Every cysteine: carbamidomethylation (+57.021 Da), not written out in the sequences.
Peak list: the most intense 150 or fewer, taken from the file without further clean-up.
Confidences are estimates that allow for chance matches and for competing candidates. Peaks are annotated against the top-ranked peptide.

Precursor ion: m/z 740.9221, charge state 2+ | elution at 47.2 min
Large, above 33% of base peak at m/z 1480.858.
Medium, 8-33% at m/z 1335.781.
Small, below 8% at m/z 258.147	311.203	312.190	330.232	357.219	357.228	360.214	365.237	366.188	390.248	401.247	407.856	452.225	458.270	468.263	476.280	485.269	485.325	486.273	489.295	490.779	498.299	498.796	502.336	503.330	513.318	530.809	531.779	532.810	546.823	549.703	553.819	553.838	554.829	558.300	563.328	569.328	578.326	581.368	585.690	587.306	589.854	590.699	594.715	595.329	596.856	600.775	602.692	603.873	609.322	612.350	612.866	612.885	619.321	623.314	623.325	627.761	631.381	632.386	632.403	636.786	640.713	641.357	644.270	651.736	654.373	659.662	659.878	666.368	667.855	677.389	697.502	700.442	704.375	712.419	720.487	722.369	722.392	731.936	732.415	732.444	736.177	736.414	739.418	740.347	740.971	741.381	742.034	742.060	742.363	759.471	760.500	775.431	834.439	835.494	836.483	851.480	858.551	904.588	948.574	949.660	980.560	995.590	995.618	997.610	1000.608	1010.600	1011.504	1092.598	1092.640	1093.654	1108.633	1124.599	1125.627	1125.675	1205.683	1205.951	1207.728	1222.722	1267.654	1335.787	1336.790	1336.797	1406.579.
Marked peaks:
ion	m/z
y4	502.336
y5 +E	631.381
y6 +K	759.471
y7 +V	858.551
y8 +H	995.590
y8^2+	498.299
y10^2+ +VE	612.350
y12^2+ +SL	712.419
b3 +GSL	258.147
b4 +V	357.219
b6 +EH	623.325
b7 +V	722.392
b10 +KEL	1092.598
b11 +L	1205.683
y8-H2O^2+	489.295
y9-H2O^2+	553.819
y11-H2O^2+	659.878
b7-H2O	704.375
a6	595.329
parent-H2O^2+	731.936
parent-NH3^2+	732.415
parent	1480.858
parent-H2O^2+ isotope	732.444
Proposed peptides:
1) GSLVEHVKELLEK, 0.99
Elemental formula: C66H113N17O21
Monoisotopic mass: 1479.8297 Da
Precursor neutral mass: 1479.830 Da
Stretches of unproven order: S2-L3, E12-K13

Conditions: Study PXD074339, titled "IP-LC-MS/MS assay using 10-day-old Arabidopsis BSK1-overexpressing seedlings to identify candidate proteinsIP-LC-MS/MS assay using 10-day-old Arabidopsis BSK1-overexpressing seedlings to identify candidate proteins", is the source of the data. The sample material stems from Arabidopsis thaliana. The sample: material: seedlings; time: 10 days; extract: anti-GFP immunoprecipitation. Digest: trypsin. The instrument was timsTOF Pro, and the fragmentation method was CID.